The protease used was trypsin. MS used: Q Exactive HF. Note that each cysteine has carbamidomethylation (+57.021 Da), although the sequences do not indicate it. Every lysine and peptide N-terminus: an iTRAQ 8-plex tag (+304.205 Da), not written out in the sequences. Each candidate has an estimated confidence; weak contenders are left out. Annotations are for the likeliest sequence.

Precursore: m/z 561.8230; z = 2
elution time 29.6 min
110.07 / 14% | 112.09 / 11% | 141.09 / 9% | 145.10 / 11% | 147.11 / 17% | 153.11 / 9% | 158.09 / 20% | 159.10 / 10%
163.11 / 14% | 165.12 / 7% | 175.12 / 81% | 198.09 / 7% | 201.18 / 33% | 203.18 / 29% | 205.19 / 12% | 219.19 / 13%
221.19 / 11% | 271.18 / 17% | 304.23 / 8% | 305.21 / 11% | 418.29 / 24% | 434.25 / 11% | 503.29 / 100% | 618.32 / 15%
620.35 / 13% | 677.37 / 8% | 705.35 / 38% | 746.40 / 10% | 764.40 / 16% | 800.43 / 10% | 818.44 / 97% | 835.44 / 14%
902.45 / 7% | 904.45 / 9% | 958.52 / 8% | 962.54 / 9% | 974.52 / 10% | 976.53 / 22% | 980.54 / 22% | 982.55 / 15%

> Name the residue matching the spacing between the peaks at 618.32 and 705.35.
The match is serine (S): gap 87.03, residue mass 87.03.

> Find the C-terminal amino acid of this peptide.
Residue: arginine (R).

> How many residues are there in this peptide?
8 residues long.

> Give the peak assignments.
503.29	y5
175.12	y1
705.35	y7
418.29	b1
158.09	y1-NH3
271.18	y2-NH3
764.40	b5
618.32	y6
835.44	b6
620.35	b3
112.09	imm. R-NH3
305.21	intact tag
746.40	b5-H2O
677.37	b4

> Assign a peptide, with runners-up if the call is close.
LSDGSALR
Conf.: very high

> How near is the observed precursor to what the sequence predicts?
By calculation the m/z is 561.8246, which means an error of -2.9 ppm.